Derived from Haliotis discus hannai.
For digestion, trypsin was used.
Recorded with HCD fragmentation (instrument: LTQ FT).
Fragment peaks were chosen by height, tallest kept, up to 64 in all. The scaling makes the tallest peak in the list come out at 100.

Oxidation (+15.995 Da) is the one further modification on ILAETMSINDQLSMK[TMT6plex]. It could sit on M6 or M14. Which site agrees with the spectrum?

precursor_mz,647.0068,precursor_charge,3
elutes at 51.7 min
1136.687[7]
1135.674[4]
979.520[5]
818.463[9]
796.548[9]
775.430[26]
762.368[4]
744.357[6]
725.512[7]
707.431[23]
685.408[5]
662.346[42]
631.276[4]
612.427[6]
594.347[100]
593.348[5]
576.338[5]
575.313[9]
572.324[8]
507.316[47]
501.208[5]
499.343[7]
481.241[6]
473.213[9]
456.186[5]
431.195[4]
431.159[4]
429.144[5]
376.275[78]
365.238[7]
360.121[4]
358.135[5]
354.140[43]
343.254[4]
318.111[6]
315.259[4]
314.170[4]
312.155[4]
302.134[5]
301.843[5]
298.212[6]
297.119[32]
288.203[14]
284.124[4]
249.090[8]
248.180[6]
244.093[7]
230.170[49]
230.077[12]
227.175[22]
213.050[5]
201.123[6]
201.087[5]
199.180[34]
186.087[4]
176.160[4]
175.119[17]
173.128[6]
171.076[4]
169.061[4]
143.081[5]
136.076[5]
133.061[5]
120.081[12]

The modification resides on M6; written in full, ILAETM[Oxidation]SINDQLSMK[TMT6plex]. Fits M6, not M14: y2 at 507.316, y3 at 594.347 and y4 at 707.431.

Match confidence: very strong
Annotation: 173.128: internal SI-CO; 199.180: a2; 201.087: internal AE; 201.123: internal SI; 227.175: b2; 230.077: internal ND; 230.170: whole tag; 244.093: internal DQ; 249.090: internal TM[Oxidation]; 284.124: internal AET-H2O; 298.212: b3; 302.134: internal AET; 314.170: internal LAE; 358.135: internal NDQ; 376.275: y1; 507.316: y2; 576.338: y3-H2O; 594.347: y3; 707.431: y4; 744.357: b7-H2O; 762.368: b7; 818.463: y5-NH3